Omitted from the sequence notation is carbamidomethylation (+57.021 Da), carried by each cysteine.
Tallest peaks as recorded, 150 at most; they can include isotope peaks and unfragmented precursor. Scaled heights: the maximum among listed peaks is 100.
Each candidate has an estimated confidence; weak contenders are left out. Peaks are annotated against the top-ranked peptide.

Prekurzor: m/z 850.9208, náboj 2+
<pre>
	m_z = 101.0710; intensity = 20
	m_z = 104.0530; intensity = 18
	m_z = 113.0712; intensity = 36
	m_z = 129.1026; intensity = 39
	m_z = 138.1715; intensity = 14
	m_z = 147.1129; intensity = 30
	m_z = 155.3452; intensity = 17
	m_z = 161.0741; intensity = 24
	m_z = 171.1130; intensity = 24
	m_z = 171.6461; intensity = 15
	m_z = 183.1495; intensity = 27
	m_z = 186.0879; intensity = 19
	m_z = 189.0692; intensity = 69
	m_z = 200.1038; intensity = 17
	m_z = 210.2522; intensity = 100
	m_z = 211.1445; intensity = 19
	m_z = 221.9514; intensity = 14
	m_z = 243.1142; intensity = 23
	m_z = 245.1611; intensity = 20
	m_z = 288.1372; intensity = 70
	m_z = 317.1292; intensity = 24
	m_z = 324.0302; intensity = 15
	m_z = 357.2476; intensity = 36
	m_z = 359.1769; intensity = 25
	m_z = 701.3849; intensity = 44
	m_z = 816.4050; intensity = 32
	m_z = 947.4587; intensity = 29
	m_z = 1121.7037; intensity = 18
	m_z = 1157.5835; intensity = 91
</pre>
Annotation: 147.1129 y1 +K, 357.2476 y3 +PI, 701.3849 y7, 816.4050 y8 +N[Deamidated], 947.4587 y9 +M, 1157.5835 y11 +PL, 189.0692 b2 +GM, 288.1372 b3 +V, 359.1769 b4 +A, 129.1026 y1-H2O, 161.0741 a2, 171.1130 int. VA, 183.1495 int. PL-CO, 186.0879 int. GQ, 211.1445 int. PL, 101.0710 imm. Q, 104.0530 imm. M
First choice: GMVAGQPLMN[Deamidated]GSEAPIK
Posterior probability: 99%
Molecular formula: C72H121N19O24S2
Theoretical neutral mass: 1699.8273 Da
Intensity explained: 66%
Bond coverage: 9 of 16
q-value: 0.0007
Protein match: Large ribosomal subunit protein uL2 (rplB, Q0K622)
Neutral mass: 1699.827 Da
Order not shown by the fragments: G1-M2, G5-Q6, P7-L8, G11-A14, P15-I16

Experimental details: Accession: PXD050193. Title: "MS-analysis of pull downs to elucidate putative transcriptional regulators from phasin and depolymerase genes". Taxon: Cupriavidus necator H16. Biotinylated promoter DNA on streptavidin magnetic beads pulled down proteins from French-press lysates. Eluates were separated by SDS-PAGE, then in-gel reduced, alkylated and trypsin-digested, and desalted on C18 StageTips. Analysis used a 50 cm C18 nanoLC column on a Q Exactive HF, DDA top10 HCD. Experimental condition: strain: Re2058/pCB113 (derived from H16); material: promoter pull-down eluate from crude protein extract; medium: mineral salts medium with canola oil and urea; treatment: promoter DNA pull-down. Protein digestion was performed with trypsin. The data come from Q Exactive HF. Processing: isotope clusters collapsed and converted to charge 1; other peaks left as measured.